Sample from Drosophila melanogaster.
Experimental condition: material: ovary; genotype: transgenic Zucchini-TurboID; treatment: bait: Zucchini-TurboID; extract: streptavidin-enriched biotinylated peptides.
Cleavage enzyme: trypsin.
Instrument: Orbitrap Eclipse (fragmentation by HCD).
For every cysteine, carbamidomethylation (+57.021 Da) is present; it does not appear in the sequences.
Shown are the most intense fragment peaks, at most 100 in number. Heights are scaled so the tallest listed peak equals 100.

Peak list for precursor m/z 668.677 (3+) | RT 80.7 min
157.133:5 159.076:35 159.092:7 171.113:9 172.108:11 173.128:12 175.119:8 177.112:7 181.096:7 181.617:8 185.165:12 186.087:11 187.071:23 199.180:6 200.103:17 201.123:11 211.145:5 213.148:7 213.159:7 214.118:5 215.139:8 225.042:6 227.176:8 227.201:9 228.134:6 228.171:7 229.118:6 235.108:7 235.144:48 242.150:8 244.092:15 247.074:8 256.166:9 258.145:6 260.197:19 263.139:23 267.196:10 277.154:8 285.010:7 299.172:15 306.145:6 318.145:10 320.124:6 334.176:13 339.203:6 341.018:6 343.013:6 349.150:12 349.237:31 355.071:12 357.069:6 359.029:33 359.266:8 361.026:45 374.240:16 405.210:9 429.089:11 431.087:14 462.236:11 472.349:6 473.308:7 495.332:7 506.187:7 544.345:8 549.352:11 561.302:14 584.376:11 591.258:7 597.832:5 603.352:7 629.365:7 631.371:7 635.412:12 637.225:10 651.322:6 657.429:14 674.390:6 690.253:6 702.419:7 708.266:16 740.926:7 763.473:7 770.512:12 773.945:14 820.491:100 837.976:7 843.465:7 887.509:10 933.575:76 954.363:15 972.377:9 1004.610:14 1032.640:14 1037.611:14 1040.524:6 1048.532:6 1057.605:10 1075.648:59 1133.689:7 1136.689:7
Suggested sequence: DAGFDMAYTVLGQYLVLK
Confidence in the match: 0.99
PTMs: none
Share of listed intensity explained: 33%
Backbone bonds with an ion: 14 of 17
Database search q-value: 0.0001
Protein match: Barrier-to-autointegration factor (baf, Q9VLU0)
Position in protein: 37-54
Taxon: Drosophila melanogaster
Fragment ions: y2 = 260.197, y3 = 359.266, y4 = 472.349, y5 = 635.412, y6 = 763.473, y7 = 820.491, y8 = 933.575, y9 = 1032.640, y10 = 1133.689, b2 = 187.071, b3 = 244.092, b5 = 506.187, b6 = 637.225, b7 = 708.266, b9 = 972.377, b7-H2O = 690.253, b9-H2O = 954.363, a2 = 159.076, internal LGQ = 299.172, internal GFD = 320.124, internal GQY = 349.150, internal LGQY = 462.236
Probable second peptide in the scan: YVAAYLLAVLGGK/2 at m/z 669.40, with b2 = 263.139, b3 = 334.176, y4 = 374.240, b4 = 405.210, y5 = 473.308, y6 = 544.345, y7 = 657.429, y8 = 770.512, y10 = 1004.610, y11 = 1075.648